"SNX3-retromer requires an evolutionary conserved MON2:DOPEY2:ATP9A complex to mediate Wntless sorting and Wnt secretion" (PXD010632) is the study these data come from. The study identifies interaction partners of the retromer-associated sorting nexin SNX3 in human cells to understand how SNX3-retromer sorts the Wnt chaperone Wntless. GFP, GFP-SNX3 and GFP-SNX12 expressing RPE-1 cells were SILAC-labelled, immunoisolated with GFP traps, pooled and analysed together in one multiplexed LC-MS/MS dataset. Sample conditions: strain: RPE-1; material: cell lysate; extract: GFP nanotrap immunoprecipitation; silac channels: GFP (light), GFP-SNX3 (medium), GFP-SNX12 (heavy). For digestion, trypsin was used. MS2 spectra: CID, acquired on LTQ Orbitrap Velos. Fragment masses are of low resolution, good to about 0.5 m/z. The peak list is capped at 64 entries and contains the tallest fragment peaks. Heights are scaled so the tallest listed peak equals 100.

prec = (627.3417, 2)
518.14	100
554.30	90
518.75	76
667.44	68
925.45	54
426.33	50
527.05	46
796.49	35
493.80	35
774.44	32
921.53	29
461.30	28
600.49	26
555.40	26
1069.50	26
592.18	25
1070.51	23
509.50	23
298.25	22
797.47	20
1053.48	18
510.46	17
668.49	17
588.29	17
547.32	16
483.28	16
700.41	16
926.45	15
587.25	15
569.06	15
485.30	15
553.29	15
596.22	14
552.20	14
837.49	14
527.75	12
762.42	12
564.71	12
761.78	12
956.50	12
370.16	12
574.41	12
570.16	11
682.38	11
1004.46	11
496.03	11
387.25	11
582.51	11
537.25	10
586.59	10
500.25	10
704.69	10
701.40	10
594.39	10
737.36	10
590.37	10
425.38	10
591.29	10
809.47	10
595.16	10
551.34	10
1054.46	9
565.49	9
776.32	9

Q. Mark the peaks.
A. 298.25 [y2] | 426.33 [y3] | 554.30 [y4] | 667.44 [y5] | 796.49 [y6] | 925.45 [y7] | 1053.48 [y8] | 587.25 [b5] | 700.41 [b6] | 956.50 [b8] | 1069.50 [b9] | 537.25 [y4-NH3] | 682.38 [b6-H2O] | 555.40 [y4 iso1] | 668.49 [y5 iso1] | 797.47 [y6 iso1] | 926.45 [y7 iso1] | 1054.46 [y8 iso1]

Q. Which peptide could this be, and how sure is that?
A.
1. SIQEELQQLR[Label:13C(6)15N(4)] (99%)

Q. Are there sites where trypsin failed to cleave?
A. Missed sites: 0.

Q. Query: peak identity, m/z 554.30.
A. Ion: y4. m/z: 554.30. Corresponds to the last 4 residues (QQLR), charge 1+.

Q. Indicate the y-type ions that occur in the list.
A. y2, y3, y4, y5, y6, y7 and y8.